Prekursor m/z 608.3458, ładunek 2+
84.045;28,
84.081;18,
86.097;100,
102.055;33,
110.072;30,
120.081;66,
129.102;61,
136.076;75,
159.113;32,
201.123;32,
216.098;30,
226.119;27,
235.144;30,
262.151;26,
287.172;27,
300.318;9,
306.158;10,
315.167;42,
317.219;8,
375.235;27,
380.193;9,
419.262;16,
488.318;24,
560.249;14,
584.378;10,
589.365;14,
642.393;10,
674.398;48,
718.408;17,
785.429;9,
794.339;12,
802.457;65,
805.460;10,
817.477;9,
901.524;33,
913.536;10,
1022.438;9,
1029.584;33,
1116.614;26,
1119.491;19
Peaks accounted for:
* 84.045 = imm. Q-NH3
* 86.097 = imm. L/I
* 159.113 = a2
* 201.123 = internal-IS
* 216.098 = internal-SGA
* 226.119 = b3-H2O
* 262.151 = y2
* 287.172 = a4
* 315.167 = b4
* 375.235 = y3
* 488.318 = y4
* 674.398 = y5
* 785.429 = y6-NH3
* 802.457 = y6
* 901.524 = y7
* 1029.584 = y9
* 1116.614 = y10
Candidate sequences:
  VSGAVQWLISR | 99%
Chemical formula: C55H90N16O15 | Explained intensity: 55% | Taxon: Mus musculus | Observed mass: 1214.677 Da

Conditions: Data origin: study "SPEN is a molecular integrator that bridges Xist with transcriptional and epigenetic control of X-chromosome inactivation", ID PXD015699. Organism: Mus musculus. Digestion: trypsin. Data were collected with HCD fragmentation on Q Exactive HF-X.